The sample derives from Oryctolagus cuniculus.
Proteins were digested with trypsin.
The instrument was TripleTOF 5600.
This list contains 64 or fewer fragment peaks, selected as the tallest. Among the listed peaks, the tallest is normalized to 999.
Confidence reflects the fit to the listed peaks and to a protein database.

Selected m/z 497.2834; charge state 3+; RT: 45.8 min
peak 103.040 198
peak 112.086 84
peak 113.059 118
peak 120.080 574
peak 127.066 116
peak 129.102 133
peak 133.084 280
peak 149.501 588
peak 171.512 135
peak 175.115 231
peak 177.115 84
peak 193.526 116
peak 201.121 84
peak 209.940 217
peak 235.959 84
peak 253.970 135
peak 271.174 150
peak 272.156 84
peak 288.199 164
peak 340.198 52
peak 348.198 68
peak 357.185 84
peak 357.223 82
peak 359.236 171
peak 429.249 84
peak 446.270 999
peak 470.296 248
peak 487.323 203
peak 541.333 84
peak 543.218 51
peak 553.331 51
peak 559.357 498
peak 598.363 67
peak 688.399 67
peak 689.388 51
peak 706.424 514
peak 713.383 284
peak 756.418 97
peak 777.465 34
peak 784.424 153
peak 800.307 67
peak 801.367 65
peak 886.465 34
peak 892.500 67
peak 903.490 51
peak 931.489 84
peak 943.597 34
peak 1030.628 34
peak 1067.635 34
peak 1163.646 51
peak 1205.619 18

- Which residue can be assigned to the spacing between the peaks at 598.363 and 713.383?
  Taking the difference yields 115.020, in agreement with aspartate (D), residue mass 115.027.

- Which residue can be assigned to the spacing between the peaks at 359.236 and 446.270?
  The gap is 87.034, which matches serine (S), residue mass 87.032.

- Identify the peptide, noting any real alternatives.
  1. KLDIQDAFLSAIR (0.99)

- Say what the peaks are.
  446.270  y4
120.080  imm. F
706.424  y6
559.357  y5
713.383  b6
470.296  b4
359.236  y3
288.199  y2
784.424  b7
271.174  y2-NH3
931.489  b8
112.086  imm. R-NH3
201.121  internal LS
429.249  y4-NH3
598.363  b5
892.500  y8
689.388  y6-NH3
903.490  a8
777.465  y7

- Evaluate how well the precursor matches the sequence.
  The theoretical m/z is 497.2840, which gives an error of -1.1 ppm.

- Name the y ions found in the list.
  y2, y3, y4, y5, y6, y7 and y8.

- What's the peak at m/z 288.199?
  The signal at m/z 288.199 is annotated y2: the last 2 residues (IR), charge 1+.